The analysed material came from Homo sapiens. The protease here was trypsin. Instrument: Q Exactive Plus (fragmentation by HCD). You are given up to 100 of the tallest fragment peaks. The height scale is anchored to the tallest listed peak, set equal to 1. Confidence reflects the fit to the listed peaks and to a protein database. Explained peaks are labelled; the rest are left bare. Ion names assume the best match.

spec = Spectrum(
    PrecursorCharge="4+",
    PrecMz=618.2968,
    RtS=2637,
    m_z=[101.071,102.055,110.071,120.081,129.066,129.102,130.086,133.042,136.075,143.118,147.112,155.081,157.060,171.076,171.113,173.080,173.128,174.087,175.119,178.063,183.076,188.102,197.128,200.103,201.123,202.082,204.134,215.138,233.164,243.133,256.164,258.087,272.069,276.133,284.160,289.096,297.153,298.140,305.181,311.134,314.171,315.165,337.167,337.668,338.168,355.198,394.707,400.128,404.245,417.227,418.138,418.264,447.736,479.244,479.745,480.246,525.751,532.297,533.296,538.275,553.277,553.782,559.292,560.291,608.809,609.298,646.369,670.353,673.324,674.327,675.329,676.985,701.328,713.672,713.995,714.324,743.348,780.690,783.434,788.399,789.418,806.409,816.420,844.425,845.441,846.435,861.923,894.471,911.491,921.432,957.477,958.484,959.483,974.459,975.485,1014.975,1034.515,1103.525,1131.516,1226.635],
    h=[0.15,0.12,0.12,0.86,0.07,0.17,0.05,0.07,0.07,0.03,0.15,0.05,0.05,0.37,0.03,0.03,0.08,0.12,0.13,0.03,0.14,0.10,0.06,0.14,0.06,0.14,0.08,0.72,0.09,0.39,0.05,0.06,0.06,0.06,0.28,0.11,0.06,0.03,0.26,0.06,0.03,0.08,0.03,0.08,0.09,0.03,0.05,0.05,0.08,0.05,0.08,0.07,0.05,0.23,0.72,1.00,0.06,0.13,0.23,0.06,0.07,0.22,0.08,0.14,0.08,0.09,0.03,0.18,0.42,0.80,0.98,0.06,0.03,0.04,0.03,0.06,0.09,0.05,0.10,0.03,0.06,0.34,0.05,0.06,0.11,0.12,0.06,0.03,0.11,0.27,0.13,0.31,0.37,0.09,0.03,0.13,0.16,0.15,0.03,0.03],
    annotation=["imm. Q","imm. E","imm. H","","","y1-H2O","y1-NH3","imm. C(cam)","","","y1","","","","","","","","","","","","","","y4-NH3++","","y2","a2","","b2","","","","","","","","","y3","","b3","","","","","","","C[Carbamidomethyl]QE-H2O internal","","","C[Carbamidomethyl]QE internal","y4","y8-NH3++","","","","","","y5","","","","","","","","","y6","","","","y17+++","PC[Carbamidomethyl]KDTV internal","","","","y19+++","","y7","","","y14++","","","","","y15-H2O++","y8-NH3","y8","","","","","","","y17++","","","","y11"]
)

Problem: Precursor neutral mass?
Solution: The m/z less the proton mass (1.00728), all multiplied by 4, is 2469.158 Da.

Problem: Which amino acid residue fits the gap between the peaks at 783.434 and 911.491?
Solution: The interval measures 128.057 and matches glutamine (Q), residue mass 128.059.

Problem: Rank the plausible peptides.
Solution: LEAQC[Carbamidomethyl]QEPC[Carbamidomethyl]KDTVQIHDITGK
P(correct): 0.99